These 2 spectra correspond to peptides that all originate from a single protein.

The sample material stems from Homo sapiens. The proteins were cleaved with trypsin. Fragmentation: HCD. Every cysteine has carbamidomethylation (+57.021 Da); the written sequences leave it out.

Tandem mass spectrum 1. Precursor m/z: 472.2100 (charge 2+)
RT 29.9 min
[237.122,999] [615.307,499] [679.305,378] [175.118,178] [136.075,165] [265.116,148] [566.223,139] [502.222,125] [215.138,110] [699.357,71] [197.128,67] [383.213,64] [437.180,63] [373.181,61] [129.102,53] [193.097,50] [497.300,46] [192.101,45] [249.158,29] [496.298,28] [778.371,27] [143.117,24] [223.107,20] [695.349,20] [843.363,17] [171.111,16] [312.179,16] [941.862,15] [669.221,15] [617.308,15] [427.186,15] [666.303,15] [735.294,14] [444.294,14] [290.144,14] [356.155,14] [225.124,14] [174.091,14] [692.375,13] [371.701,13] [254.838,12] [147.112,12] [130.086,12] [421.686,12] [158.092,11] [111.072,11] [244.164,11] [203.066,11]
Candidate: TYLEM[+15.9949]DR - high
Marked peaks: 136.075 [imm. Y], 158.092 [y1-NH3], 175.118 [y1], 237.122 [a2], 265.116 [b2], 290.144 [y2], 373.181 [y3-CH4SO], 421.686 [y6^2+], 437.180 [y3], 502.222 [y4-CH4SO], 566.223 [y4], 615.307 [y5-CH4SO], 679.305 [y5], 778.371 [y6-CH4SO]

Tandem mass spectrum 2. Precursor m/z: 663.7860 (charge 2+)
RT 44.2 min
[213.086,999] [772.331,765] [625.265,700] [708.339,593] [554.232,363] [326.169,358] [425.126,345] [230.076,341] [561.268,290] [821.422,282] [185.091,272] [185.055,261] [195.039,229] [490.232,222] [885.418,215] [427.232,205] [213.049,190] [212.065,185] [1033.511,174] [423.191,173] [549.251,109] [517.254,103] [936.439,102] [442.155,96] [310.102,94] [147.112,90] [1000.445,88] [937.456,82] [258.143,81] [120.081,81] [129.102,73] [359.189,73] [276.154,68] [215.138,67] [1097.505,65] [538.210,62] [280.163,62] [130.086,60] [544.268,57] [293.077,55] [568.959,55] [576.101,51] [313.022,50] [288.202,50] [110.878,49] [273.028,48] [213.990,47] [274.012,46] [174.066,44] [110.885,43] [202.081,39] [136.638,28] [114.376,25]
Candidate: DNPDLFAMM[+15.9949]EK - fairly high
Marked peaks: 120.081 [imm. F], 129.102 [y1-H2O], 130.086 [y1-NH3], 147.112 [y1], 185.091 [internal PD-CO], 202.081 [a2], 212.065 [b2-H2O], 213.049 [b2-NH3], 213.086 [internal PD], 230.076 [b2], 258.143 [y2-H2O], 276.154 [y2], 310.102 [b3-NH3], 326.169 [internal PDL], 359.189 [y3-CH4SO], 423.191 [y3], 425.126 [b4-NH3], 442.155 [b4], 490.232 [y4-CH4SO], 517.254 [y9-CH4SO^2+], 538.210 [b5-NH3], 549.251 [y9^2+], 554.232 [y4], 561.268 [y5-CH4SO], 625.265 [y5], 708.339 [y6-CH4SO], 772.331 [y6], 821.422 [y7-CH4SO], 885.418 [y7], 1000.445 [y8], 1097.505 [y9]

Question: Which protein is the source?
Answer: WD repeat-containing protein 35 (WDR35, Q9P2L0).

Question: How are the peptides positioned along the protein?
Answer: DNPDLFAMMEK (604-614), TYLEMDR (760-766).

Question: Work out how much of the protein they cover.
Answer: Coverage 2% (18/1181 residues).